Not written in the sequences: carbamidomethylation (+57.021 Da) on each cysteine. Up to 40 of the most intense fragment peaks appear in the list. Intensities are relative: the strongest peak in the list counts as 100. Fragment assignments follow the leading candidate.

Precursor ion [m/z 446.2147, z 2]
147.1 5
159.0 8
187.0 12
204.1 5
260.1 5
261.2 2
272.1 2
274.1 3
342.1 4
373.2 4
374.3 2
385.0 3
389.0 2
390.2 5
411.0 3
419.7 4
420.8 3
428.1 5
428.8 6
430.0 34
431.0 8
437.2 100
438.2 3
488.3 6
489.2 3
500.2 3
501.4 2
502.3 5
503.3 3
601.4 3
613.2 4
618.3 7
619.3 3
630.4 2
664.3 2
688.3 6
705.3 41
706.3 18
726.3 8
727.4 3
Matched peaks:
- precursor-H2O++, 437.2
- y6, 705.3
- y6 M+1, 706.3
- b2, 187.0
- y5, 618.3
- y2, 204.1
- y3, 390.2
- y1, 147.1
- b5, 502.3
- b3, 274.1
- y5 M+1, 619.3
- y5-NH3, 601.4
- b4, 389.0
Best match: DASDLWGK, probability 0.99
PTMs: none
Formula: C39H58N10O14
Intensity explained: 60%
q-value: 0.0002
Residues whose order the peaks leave open: D1-A2

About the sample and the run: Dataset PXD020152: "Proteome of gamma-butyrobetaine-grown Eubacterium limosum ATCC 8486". The sample was sourced from Eubacterium limosum. Recorded for this sample: strain: ATCC 8486; genome: CP019962.1; material: cells; treatment: gamma-butyrobetaine as growth substrate; dose: 50 mM; medium: defined anaerobic low salt medium. Proteins were digested with trypsin. MS instrument: Orbitrap Fusion. Fragment tolerance: 0.5 m/z.